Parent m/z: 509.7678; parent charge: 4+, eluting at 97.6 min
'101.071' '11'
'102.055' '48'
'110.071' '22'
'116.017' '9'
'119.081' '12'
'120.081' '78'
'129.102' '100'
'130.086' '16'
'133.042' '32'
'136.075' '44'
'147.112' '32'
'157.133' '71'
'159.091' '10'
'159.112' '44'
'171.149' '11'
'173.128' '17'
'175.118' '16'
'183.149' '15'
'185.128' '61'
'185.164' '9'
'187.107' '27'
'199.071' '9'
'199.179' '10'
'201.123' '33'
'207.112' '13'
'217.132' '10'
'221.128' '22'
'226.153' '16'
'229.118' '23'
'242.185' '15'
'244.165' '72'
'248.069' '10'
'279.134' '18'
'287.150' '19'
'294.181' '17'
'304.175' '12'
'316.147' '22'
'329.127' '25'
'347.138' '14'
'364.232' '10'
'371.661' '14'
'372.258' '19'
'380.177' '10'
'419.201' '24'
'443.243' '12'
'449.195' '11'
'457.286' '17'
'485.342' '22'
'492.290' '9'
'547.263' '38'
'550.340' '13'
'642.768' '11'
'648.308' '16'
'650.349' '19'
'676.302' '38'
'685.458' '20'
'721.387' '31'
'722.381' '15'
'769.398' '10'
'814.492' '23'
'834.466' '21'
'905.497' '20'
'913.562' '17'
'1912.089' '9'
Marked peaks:
  147.112 y1
  244.165 y2
  372.258 y3
  485.342 y4
  685.458 y6
  814.492 y7
  913.562 y8
  457.286 y8++
  550.340 y10++
  304.175 b2
  419.201 b3
  547.263 b4
  676.302 b5
  129.102 y1-H2O
  130.086 y1-NH3
  226.153 y2-H2O
  287.150 b2-NH3
  648.308 a5
  316.147 int VES
  329.127 int C(cam)SV-H2O
  347.138 int C(cam)SV
  101.071 Imm-Q
  102.055 Imm-E
  120.081 Imm-F
  133.042 Imm-C(cam)
Sequences that fit:
  FRDQETC(cam)SVVESLLKPK (secure)
Mods: carbamidomethylation on C7; Monoisotopic mass: 2035.0408 Da; Matched intensity: 50%; Backbone bonds with an ion: 12 of 16; Measured neutral mass: 2035.042 Da; Stretches of unproven order: F1-R2, T6-C7, S8-V9, S12-L13

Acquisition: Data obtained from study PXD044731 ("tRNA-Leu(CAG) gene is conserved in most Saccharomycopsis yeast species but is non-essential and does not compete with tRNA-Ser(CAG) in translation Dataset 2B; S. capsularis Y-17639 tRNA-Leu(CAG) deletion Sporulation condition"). In terms of species, the sample is from Saccharomycopsis capsularis. Experimental condition: strain: NRRL Y-17639; genotype: tRNA-Leu(CAG) deletion; material: cells; treatment: sporulation condition; medium: YM agar; time: 24 days at 25 °C. The protein sample was treated with trypsin for digestion. Run on Q Exactive, fragmented with HCD.